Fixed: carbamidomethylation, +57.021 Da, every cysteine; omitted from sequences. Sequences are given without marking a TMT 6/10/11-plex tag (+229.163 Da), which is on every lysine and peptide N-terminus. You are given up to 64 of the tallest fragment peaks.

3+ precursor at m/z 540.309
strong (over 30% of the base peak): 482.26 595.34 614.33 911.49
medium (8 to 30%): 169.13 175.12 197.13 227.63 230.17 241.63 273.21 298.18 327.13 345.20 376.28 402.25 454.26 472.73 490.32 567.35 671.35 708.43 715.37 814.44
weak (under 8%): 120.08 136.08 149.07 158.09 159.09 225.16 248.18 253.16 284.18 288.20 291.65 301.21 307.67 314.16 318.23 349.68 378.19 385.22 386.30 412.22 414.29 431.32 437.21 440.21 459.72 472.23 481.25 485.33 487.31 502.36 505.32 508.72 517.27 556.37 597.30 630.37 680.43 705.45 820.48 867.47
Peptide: DHLLPVTPDNIR - 99%
Modified residues: only the fixed ones
Share of listed intensity explained: 71%
Protein: Inter-alpha-trypsin inhibitor heavy chain H5 (Itih5, Q8BJD1)
Residues: 345-356
Protein's organism: Mus musculus
Residues whose order the peaks leave open: none
Annotated peaks: 158.09 is y1-NH3; 169.13 is internal-PV-CO; 175.12 is y1; 197.13 is internal-PV; 230.17 is intact tag; 241.63 is b2²⁺; 288.20 is y2; 298.18 is b3²⁺; 307.67 is y5²⁺; 327.13 is internal-PDN; 345.20 is b1; 349.68 is y6-NH3²⁺; 385.22 is y3-NH3; 402.25 is y3; 440.21 is internal-PDNI; 454.26 is a2; 482.26 is b2; 517.27 is y4; 567.35 is a3; 595.34 is b3; 597.30 is y5-NH3; 614.33 is y5; 680.43 is a4; 708.43 is b4; 715.37 is y6; 814.44 is y7; 911.49 is y8

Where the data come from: The sample analysed here came from Mus musculus. Recorded for this sample: material: spinal cord, Triton X-100 insoluble fraction; extract: 0.5% Triton X-100 insoluble fraction. Protease: trypsin. Spectra were acquired on Orbitrap Fusion Lumos.